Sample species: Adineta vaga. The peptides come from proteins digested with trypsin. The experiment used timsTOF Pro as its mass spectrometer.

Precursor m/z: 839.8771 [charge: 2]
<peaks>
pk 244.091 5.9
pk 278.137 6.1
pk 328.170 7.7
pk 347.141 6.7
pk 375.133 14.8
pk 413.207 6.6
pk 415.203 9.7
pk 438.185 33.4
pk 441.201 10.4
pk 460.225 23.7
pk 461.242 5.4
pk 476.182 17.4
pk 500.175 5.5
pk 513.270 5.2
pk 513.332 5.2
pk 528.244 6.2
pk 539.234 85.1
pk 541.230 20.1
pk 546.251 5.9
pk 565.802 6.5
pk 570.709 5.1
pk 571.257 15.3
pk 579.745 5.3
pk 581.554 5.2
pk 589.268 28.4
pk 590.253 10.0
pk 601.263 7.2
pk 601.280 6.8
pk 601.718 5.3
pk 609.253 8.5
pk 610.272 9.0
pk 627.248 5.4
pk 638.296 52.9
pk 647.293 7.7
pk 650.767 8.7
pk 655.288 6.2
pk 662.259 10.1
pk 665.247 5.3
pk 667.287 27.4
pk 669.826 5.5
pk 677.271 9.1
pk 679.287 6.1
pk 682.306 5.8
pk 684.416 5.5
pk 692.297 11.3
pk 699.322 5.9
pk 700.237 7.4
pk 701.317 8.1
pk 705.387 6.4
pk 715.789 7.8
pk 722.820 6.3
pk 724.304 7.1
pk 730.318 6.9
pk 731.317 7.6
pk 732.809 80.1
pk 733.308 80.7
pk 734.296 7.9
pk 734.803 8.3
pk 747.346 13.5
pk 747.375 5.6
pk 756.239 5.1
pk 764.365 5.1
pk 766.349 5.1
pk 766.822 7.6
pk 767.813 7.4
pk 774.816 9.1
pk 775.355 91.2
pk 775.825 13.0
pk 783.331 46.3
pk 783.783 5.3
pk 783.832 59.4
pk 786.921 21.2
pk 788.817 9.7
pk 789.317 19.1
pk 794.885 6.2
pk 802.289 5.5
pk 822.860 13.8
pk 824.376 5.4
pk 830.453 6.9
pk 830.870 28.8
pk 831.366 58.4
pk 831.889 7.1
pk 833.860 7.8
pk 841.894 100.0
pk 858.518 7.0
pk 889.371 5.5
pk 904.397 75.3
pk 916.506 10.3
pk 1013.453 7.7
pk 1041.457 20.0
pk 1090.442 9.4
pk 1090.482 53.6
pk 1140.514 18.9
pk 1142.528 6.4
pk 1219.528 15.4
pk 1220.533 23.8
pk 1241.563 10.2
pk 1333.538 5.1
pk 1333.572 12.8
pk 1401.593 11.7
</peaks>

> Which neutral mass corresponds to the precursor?
By the relation M = (m/z − 1.00728) × 2, M is 1677.740 Da.

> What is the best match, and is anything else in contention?
LTMNEWEHVTC[Carbamidomethyl]MK (confidence 0.99)

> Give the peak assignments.
- b6, 775.355
- y4, 539.234
- y11²⁺ 13C, 733.308
- y11²⁺, 732.809
- b7, 904.397
- y12²⁺ 13C, 783.832
- precursor-NH3²⁺, 831.366
- y8, 1090.482
- y5, 638.296
- y12²⁺, 783.331
- y3, 438.185
- precursor-H2O²⁺, 830.870
- b5, 589.268
- y10²⁺, 667.287
- b4, 460.225
- b8, 1041.457
- b9, 1140.514
- int. TMNE, 476.182
- y9, 1219.528
- b5-H2O, 571.257
- int. MNE, 375.133
- a6, 747.346
- y10, 1333.572
- b11, 1401.593
- b11-H2O²⁺, 692.297
- b10, 1241.563
- y12-NH3²⁺, 774.816
- y9²⁺, 610.272
- b3-H2O, 328.170
- a8, 1013.453
- b12²⁺, 766.822
- y9-H2O²⁺, 601.263
- y11-NH3²⁺, 724.304
- int. TMN, 347.141